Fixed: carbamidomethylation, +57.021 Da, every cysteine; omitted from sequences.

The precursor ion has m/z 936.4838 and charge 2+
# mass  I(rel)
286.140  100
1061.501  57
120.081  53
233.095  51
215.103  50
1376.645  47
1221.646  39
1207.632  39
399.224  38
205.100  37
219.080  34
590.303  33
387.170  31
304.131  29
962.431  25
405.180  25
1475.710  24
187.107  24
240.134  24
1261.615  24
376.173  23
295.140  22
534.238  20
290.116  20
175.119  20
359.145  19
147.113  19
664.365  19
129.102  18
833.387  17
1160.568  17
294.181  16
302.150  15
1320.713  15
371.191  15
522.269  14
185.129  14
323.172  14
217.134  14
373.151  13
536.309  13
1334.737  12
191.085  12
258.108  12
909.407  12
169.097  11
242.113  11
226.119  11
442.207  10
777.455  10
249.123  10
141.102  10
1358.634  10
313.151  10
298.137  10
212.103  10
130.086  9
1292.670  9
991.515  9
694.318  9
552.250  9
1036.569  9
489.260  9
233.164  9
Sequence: MSATFIGNTTAIQELFK
Confidence: near certain
Alternative assignments: none in contention
Molecular formula: C84H134N20O26S
Calculated mass: 1870.9499 Da
Precursor error: +1.7 ppm
Bonds covered: 9 of 16
Observed mass: 1870.953 Da
Stretches of unproven order: M1-S2, T4-F5, G7-A11, E14-L15
Interpreted peaks: 120.081 [imm. F] | 129.102 [y1-H2O] | 130.086 [y1-NH3] | 147.113 [y1] | 191.085 [a2] | 219.080 [b2] | 290.116 [b3] | 294.181 [y2] | 373.151 [b4-H2O] | 536.309 [y4] | 664.365 [y5] | 777.455 [y6] | 1221.646 [y11] | 1334.737 [y12]

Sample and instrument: Species listed for the study: Spodoptera frugiperda and Trichoplusia ni. The sample: strain: Sf21; material: cells; extract: tryptic peptides, high pH reversed-phase prefractionated; method: MaxQuant Andromeda peak list, HCD FTMS. Proteolytic enzyme: trypsin. These are deconvoluted peaks, so an ion of higher charge, the precursor included, can appear at its 1+ m/z.